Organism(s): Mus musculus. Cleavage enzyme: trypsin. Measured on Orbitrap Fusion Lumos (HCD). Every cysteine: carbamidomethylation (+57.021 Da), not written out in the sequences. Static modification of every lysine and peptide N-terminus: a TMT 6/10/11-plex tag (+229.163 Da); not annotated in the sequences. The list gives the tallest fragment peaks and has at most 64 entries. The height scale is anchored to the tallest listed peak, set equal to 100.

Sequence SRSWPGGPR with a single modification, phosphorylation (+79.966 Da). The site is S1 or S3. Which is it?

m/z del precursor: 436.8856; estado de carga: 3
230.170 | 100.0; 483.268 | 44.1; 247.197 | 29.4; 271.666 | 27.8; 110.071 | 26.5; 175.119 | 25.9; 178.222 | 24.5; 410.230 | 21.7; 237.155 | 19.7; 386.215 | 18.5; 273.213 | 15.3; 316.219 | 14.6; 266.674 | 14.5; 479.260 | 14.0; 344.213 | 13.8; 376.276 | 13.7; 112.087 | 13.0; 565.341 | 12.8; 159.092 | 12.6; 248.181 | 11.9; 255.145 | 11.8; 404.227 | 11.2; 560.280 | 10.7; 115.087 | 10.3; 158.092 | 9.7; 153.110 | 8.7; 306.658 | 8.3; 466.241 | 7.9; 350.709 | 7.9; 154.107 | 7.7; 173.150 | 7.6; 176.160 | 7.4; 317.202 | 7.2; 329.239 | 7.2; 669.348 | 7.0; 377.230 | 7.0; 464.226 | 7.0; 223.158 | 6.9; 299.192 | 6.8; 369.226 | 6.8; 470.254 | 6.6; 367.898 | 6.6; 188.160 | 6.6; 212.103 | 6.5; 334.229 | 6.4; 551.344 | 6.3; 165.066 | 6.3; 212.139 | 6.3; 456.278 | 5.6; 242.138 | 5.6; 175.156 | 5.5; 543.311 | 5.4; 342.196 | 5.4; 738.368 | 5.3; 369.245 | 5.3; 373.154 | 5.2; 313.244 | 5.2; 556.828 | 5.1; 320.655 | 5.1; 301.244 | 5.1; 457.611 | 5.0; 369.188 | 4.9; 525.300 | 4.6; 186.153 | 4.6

The modification is placed on S3, which gives SRS[Phospho]WPGGPR. A fit to b(2)++ at 237.155 and b(1) at 317.202 is obtained with S3 and not with S1.

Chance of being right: 99%
Fragment ions:
immonium R-NH3	112.087
y(1)-NH3	158.092
immonium W	159.092
y(1)	175.119
internal PGG	212.103
whole tag	230.170
b(2)++	237.155
y(5)++	242.138
y(2)-NH3	255.145
b(3)-H3PO4++	271.666
b(1)	317.202
b(3)++	320.655
y(4)-NH3	369.188
y(4)	386.215
parent-H3PO4+++	404.227
b(2)-NH3	456.278
y(5)-NH3	466.241
b(7)-H3PO4++	470.254
y(5)	483.268
y(6)	669.348
y(7)-H3PO4	738.368